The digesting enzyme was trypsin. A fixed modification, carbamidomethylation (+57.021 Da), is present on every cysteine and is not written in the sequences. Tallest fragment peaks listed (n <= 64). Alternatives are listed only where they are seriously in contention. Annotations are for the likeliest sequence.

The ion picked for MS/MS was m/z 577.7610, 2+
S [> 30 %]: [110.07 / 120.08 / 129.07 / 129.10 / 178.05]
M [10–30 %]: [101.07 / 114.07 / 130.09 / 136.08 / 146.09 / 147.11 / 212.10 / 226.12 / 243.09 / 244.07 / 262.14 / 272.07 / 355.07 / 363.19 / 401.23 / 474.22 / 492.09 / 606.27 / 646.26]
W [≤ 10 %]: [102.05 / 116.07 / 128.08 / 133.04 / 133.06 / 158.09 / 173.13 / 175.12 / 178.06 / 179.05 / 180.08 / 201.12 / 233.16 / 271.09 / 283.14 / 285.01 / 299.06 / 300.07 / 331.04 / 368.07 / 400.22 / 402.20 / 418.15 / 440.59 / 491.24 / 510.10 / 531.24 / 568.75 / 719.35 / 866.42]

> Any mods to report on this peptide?
Nope.

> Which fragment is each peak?
147.11 → y1+
262.14 → y2+
363.19 → y3+
491.24 → y4+
606.27 → y5+
719.35 → y6+
866.42 → y7+
129.10 → y1-H2O+
130.09 → y1-NH3+
474.22 → y4-NH3+
271.09 → b2-H2O+
272.07 → b2-NH3+
418.15 → b3-H2O+
531.24 → b4-H2O+
646.26 → b5-H2O+
101.07 → a1+
568.75 → parent-H2O++
120.08 → imm(F)
133.04 → imm(C(cam))

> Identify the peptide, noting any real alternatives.
QCFLDQTDK [99%]

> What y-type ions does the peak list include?
y1, y2, y3, y4, y5, y6 and y7.